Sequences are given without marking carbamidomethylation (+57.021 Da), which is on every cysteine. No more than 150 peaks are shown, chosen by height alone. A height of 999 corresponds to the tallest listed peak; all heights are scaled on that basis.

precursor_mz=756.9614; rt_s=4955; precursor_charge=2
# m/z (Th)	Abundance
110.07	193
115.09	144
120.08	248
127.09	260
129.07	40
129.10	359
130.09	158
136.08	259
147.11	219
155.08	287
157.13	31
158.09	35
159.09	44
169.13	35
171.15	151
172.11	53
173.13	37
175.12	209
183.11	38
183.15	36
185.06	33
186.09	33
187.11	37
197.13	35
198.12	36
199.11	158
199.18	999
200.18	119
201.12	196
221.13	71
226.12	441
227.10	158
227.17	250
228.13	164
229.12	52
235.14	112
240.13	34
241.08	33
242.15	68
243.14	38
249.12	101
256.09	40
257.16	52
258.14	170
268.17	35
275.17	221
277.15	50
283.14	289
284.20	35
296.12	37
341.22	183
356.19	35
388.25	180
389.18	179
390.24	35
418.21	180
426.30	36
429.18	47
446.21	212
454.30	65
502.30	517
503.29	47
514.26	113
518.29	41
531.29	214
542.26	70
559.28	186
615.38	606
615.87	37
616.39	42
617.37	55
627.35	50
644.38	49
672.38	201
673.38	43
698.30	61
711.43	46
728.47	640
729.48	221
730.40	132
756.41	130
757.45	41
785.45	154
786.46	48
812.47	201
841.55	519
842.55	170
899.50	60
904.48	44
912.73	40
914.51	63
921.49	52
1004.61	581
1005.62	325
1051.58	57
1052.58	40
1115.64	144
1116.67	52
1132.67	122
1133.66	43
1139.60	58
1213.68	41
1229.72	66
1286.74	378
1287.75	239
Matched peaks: y1 +K = 147.11; y2 +Q = 275.17; y3 +L = 388.25; y4 +N = 502.30; y5 +L = 615.38; y6 +L = 728.47; y7 +I = 841.55; y8 +Y = 1004.61; y9 +Q = 1132.67; y10 +P = 1229.72; y11 +G = 1286.74; b2 +II = 227.17; b3 +G = 284.20; b7 = 785.45; y1-H2O = 129.10; y1-NH3 = 130.09; y2-H2O = 257.16; y2-NH3 = 258.14; y6-NH3 = 711.43; y9-NH3 = 1115.64; a2 = 199.18; internal GP-CO = 127.09; internal GP = 155.08; internal PQ-CO = 198.12; internal PQ = 226.12; internal LN = 228.13; internal LQ = 242.15; internal IGP = 268.17; internal YI = 277.15; internal GPQ = 283.14; internal LLN = 341.22; internal NLQ = 356.19; internal PQY = 389.18; internal YIL = 390.24; internal GPQY = 446.21; internal ILLN = 454.30; Y immonium = 136.08; a2 M+1 = 200.18; y5 M+1 = 616.39; b7 M+1 = 786.46; y7 M+1 = 842.55; y8 M+1 = 1005.62; y9 M+1 = 1133.66; y11 M+1 = 1287.75
Call: IIGPQYILLNLQK (very high, 99%)
Modifications: none | Chemical formula: C72H121N17O18 | Precursor mass error: +0.5 ppm | Cleavages seen: 11 of 12 | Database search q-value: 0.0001 | Source protein: Metalloendopeptidase (DPMN_149958, A0A9D4FCS7) | Organism: Dreissena polymorpha | Neutral mass: 1511.908 Da

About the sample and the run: Source organism: Dreissena polymorpha. Digestion enzyme: trypsin. Tandem mass spectra were obtained on Q Exactive HF.